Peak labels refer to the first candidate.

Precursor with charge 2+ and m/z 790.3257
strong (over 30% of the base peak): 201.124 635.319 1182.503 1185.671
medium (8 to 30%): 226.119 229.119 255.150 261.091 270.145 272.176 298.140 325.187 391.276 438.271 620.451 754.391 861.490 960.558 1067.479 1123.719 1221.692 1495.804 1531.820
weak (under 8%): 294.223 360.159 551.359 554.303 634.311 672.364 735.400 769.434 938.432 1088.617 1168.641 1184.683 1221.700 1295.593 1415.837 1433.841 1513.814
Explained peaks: 294.223 y2+ +LR[Label:13C(6)], 554.303 y4+ +ME, 754.391 y6+ +AE, 938.432 y8-H3PO4+, 1067.479 y9-H3PO4+, 1182.503 y10-H3PO4+, 1295.593 y11-H3PO4+, 272.176 a2+
Putative peptide: WLDES[Phospho]DAEMELR[Label:13C(6)], probability 0.90
Chemical formula: C57[13C]6H97N16O27PS | Calculated monoisotopic mass: 1578.6369 Da | Precursor error: -0.0 ppm | Explained intensity: 14% | Protein: Very-long-chain (3R)-3-hydroxyacyl-CoA dehydratase 3 (HACD3, Q9P035) | Taxon: Homo sapiens | Observed mass: 1578.637 Da | Residues the ladder does not order: W1-D6, A7-E8, M9-E10, L11-R12

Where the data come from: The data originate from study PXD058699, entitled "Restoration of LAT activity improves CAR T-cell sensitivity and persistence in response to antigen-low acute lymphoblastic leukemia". Species of origin: Homo sapiens. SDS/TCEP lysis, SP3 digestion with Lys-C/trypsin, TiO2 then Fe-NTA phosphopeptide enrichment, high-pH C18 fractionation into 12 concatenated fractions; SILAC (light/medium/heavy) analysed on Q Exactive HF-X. The digesting enzyme was trypsin. Measurements were performed with Q Exactive HF-X as the instrument. Peaks come from MaxQuant's processed lists, in which most multiply charged fragments are given as 1+.